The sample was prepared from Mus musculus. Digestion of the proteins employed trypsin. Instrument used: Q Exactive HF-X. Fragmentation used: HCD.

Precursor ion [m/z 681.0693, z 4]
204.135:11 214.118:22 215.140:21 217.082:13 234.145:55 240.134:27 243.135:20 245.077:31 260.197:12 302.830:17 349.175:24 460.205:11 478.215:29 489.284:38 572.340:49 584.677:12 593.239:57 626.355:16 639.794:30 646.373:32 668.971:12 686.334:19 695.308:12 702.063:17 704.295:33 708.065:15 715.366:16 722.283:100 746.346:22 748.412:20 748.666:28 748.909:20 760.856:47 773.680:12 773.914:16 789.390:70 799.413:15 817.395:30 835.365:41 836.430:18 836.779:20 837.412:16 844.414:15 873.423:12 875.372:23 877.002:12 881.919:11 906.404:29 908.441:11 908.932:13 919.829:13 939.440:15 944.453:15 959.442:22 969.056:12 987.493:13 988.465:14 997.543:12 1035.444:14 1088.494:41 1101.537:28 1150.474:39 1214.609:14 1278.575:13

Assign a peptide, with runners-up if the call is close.
* NVKFPEEDEILEKDEALEDEDSK 0.99

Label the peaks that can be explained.
234.145,y2 +SK
349.175,y3 +D
478.215,y4 +E
593.239,y5 +D
722.283,y6 +E
835.365,y7 +L
906.404,y8 +A
1035.444,y9 +E
1150.474,y10 +D
1278.575,y11 +K
639.794,y11^2+
760.856,y13^2+ +LE
817.395,y14^2+ +I
881.919,y15^2+ +E
939.440,y16^2+ +D
214.118,b2 +NV
489.284,b4 +KF
715.366,b6 +PE
844.414,b7 +E
959.442,b8 +D
1088.494,b9 +E
908.441,b15^2+
460.205,y4-H2O
695.308,y12-H2O^2+
215.140,int(EI-CO)
217.082,int(ED-CO)
243.135,int(EI)
245.077,int(ED)

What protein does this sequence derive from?
Eukaryotic translation initiation factor 2 subunit 2 (Eif2s2, Q99L45), residues 130 to 152.

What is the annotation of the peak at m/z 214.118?
What appears at m/z 214.118 is b2, namely the first 2 residues (NV), charge 1+.